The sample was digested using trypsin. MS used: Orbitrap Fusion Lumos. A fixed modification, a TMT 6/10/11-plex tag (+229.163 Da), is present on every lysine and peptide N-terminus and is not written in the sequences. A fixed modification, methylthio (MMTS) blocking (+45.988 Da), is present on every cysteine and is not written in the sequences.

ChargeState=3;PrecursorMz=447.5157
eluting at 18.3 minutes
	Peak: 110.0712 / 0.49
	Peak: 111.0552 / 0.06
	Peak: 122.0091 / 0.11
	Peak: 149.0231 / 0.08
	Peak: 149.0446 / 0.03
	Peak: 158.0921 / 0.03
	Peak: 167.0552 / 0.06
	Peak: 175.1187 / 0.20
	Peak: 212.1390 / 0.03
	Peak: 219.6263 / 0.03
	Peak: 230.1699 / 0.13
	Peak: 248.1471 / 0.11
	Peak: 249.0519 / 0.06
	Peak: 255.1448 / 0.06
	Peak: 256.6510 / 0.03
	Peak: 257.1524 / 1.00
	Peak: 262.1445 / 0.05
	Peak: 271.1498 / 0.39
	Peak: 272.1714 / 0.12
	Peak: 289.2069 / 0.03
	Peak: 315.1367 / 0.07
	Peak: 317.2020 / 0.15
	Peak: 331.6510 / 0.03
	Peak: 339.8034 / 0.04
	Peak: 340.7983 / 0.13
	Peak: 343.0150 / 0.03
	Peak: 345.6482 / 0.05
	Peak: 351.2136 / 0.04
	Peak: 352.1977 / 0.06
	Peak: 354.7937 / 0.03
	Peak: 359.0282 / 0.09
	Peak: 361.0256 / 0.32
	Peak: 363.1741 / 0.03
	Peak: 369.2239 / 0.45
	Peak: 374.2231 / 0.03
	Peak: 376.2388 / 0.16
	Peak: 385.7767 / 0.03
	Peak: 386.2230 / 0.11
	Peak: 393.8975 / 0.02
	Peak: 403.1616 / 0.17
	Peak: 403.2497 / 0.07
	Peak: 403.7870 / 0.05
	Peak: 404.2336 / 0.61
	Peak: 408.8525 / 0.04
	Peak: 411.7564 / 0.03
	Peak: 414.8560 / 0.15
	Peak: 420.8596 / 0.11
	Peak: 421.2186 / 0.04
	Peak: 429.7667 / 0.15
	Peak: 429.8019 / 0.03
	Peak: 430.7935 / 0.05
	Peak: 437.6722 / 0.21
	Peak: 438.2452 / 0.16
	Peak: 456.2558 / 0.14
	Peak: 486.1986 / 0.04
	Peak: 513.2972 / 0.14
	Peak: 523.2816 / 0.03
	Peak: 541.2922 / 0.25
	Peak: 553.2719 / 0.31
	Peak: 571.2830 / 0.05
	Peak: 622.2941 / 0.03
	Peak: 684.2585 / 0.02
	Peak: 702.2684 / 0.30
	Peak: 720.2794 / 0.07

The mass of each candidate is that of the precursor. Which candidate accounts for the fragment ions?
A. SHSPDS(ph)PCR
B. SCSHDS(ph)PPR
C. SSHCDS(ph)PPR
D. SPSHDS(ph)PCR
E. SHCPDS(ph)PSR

Answer C: SSHCDS(ph)PPR.

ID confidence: very high
Fragment assignments: 110.0712 immonium H, 158.0921 y1-NH3, 175.1187 y1, 219.6263 y4-H3PO4++, 230.1699 intact tag, 255.1448 y2-NH3, 262.1445 b3-H2O++, 271.1498 b3++, 272.1714 y2, 289.2069 a1, 317.2020 b1, 345.6482 b4++, 351.2136 y3-H2O, 352.1977 y3-NH3, 369.2239 y3, 376.2388 a2, 386.2230 b2-H2O, 403.1616 b5++, 404.2336 b2, 414.8560 precursor-H3PO4+++, 437.6722 b6-H3PO4++, 438.2452 y4-H3PO4, 486.1986 b7-H3PO4++, 513.2972 a3, 523.2816 b3-H2O, 541.2922 b3, 553.2719 y5-H3PO4, 702.2684 y6-H3PO4